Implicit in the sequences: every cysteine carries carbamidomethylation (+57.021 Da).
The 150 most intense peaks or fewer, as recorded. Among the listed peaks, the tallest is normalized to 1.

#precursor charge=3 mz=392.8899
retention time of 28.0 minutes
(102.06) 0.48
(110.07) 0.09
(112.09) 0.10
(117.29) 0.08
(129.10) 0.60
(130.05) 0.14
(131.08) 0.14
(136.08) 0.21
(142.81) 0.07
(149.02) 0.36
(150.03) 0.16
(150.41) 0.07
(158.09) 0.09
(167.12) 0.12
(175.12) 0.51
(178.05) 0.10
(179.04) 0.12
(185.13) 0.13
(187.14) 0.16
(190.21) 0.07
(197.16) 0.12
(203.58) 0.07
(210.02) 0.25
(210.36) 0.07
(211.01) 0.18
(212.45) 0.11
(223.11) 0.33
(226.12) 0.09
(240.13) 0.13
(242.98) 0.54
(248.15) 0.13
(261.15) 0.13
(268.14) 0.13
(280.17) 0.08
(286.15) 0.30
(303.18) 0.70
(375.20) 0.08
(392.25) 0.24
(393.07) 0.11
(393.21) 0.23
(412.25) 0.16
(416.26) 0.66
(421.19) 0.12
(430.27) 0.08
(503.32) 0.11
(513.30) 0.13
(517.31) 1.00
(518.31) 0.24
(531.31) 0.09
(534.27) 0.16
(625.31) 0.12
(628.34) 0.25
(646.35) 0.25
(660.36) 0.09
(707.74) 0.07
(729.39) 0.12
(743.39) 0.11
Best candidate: KISTTETLQR
Match probability: 99%
Calculated monoisotopic mass: 1175.6510 Da; Mass error: -2.7 ppm; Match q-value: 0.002; Observed mass: 1175.648 Da; Order not shown by the fragments: K1-T4
Interpreted peaks: 102.06 [imm. E], 112.09 [imm. R-NH3], 158.09 [y1-NH3], 175.12 [y1], 286.15 [y2-NH3], 303.18 [y2], 412.25 [b4-H2O], 416.26 [y3], 430.27 [b4], 503.32 [a5], 513.30 [b5-H2O], 517.31 [y4], 518.31 [y4 iso1], 531.31 [b5], 628.34 [y5-H2O], 646.35 [y5], 660.36 [b6], 729.39 [y6-H2O], 743.39 [b7-H2O]

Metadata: Protease: trypsin. MS/MS on Q Exactive, fragmentation by HCD.